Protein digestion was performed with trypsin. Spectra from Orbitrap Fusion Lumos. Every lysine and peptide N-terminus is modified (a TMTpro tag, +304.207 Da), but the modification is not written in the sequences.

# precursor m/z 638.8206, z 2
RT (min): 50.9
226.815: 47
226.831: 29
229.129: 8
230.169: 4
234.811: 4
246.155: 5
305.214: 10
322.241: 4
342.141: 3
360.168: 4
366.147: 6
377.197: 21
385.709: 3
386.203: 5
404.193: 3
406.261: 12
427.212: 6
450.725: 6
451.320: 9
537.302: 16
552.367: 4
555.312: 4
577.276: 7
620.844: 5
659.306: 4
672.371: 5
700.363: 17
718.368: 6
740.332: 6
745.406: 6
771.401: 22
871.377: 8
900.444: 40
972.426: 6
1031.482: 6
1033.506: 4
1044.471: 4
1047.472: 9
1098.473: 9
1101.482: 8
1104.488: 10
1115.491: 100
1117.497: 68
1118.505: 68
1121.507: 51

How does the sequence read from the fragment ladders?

Precursor (2+) at m/z 638.8206: neutral mass 1275.627 Da.

With water plus a proton (19.018) as the starting point, the y ladder from the C-terminus reads:
y2 246.155: +227.137 = a gap that may be A + R, or L/I + N, or Q + V (this step gives no order)
y3 377.197: +131.042 = M
y5 577.276: +200.079 = a gap that may be A + E, or C + P (this step gives no order)
y6 740.332: +163.056 = Y
y7 871.377: +131.045 = M
From the end of the y ladder to the whole peptide (MH+): 405.26 = T with the terminal +304.21

b ions in order from the N-terminus, measured from a proton (1.007):
b1 406.261: +405.254 = T with the terminal +304.21
b2 537.302: +131.041 = M
b3 700.363: +163.061 = Y
b4 771.401: +71.038 = A
b5 900.444: +129.043 = E
b6 1031.482: +131.038 = M
MH+ minus water minus the last b ion: 227.14 = a gap that may be A + R, or L/I + N, or Q + V (this step gives no order)

The steps fix TMYAEM(227.137 Da), where a mass stands for residues that they leave open.

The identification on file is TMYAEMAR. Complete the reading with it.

- AR: calculated 227.138, observed 227.137
Total: 1275.628 Da calculated, 1275.627 Da from the precursor.

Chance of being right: 0.99
Labelled peaks: 229.129 = y2-NH3+, 246.155 = y2+, 305.214 = intact tag, 360.168 = y3-NH3+, 366.147 = int. MYA, 377.197 = y3+, 406.261 = b1+, 537.302 = b2+, 577.276 = y5+, 672.371 = a3+, 700.363 = b3+, 740.332 = y6+, 771.401 = b4+, 871.377 = y7+, 900.444 = b5+, 1031.482 = b6+